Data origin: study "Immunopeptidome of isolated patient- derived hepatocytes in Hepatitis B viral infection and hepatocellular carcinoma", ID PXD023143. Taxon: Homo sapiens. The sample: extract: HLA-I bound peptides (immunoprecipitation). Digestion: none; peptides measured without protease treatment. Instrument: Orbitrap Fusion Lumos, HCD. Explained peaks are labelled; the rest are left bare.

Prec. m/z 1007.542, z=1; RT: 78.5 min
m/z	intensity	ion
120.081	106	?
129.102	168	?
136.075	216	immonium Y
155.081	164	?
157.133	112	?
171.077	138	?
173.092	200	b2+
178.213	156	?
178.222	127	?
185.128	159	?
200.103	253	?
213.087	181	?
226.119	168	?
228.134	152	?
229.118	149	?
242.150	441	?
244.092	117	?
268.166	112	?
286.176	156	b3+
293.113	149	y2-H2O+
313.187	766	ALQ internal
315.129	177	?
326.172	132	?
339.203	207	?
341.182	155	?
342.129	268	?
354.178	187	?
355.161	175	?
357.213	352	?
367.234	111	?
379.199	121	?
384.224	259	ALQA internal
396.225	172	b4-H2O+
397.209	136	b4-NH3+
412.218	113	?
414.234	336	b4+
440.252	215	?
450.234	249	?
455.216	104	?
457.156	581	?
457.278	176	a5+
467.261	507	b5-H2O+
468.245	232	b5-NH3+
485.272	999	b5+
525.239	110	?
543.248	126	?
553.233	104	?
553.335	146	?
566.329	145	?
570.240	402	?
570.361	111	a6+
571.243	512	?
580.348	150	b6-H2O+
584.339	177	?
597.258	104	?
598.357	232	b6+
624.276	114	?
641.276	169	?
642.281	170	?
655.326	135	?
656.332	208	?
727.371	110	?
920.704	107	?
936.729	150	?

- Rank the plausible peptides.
  TALQAIVEY (near certain)